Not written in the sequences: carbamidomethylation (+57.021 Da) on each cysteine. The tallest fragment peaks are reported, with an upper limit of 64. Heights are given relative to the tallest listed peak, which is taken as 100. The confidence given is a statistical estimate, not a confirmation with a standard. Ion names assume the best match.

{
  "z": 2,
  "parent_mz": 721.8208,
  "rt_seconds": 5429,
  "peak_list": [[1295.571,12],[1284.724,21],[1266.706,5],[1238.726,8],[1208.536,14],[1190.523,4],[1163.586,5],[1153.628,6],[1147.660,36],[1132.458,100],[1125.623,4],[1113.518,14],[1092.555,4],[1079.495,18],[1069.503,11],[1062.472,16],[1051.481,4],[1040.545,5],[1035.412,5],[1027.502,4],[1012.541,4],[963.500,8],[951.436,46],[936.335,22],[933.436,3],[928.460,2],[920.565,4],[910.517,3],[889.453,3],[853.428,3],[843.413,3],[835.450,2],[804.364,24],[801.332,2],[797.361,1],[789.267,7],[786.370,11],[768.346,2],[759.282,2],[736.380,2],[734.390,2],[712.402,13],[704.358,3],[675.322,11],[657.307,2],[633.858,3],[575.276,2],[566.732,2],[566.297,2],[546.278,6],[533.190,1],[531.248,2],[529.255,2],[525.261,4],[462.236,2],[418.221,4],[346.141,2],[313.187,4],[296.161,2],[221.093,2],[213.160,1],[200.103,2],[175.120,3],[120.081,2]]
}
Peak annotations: 175.120 (y1 +R), 418.221 (y3 +WG), 546.278 (y4 +Q), 675.322 (y5 +E), 804.364 (y6 +E), 951.436 (y7 +F), 1079.495 (y8 +Q), 1208.536 (y9 +E), 1295.571 (y10 +S), 529.255 (y4-17), 657.307 (y5-18), 1062.472 (y8-17), 531.248 (y8-18^2+), 1190.523 (y9-18), 346.141 (b3-18), 120.081 (imm. F)
Candidates, best first:
1. FSEQFEEQWGR, probability 99%
Elemental formula: C65H87N17O21
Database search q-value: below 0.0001
Protein: Putative splicesome-associated protein (BN1205_052520, B6KQ91)
Position in protein: 285-295
Order not fixed by the main ion series: W9-G10

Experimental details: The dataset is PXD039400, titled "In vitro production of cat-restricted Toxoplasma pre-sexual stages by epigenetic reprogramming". The study covers Homo sapiens and Toxoplasma gondii RH. Sample details: strain: RH AP2XII-1 mAID / AP2XI-2 mAID; material: infected human foreskin fibroblast cells; genotype: AP2XII-1 and AP2XI-2 conditional double knockdown (auxin-inducible degron); treatment: indole-3-acetic acid (AP2 depletion); time: 48 h; medium: DMEM with 10% fetal bovine serum. Protease: trypsin. Acquisition was done on Q Exactive HF.